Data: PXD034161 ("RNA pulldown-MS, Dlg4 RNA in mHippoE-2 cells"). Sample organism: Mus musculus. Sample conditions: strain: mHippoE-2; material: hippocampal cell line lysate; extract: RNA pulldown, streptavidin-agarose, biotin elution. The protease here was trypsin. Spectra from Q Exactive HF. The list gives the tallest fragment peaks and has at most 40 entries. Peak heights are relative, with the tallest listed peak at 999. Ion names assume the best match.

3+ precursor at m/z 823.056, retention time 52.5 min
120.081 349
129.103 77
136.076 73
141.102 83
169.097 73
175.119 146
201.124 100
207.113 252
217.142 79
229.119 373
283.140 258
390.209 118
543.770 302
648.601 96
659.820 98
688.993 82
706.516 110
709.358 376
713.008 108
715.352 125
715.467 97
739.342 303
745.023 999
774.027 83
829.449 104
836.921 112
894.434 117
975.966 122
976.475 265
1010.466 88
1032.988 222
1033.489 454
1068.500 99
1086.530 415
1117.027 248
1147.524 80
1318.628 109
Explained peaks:
120.081	F immonium
136.076	Y immonium
175.119	y1
207.113	a2
283.140	int PAN
390.209	y3
543.770	y9²⁺
739.342	y6
745.023	y19³⁺
836.921	y14²⁺
894.434	y15²⁺
975.966	y16²⁺
976.475	y16²⁺ iso1
1032.988	y17²⁺
1033.489	y17²⁺ iso1
1068.500	y18²⁺
1086.530	y9
1117.027	y19²⁺
Likeliest peptide: FSPANYDQAHLHPHLFSDQSR
Posterior probability: 99%
Modifications: none
Elemental formula: C110H155N33O33
Calculated monoisotopic mass: 2466.1465 Da
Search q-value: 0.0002
Precursor neutral mass: 2466.146 Da
Residues whose order the peaks leave open: F1-S2, Q8-H12, P13-L15, F16-D18, Q19-S20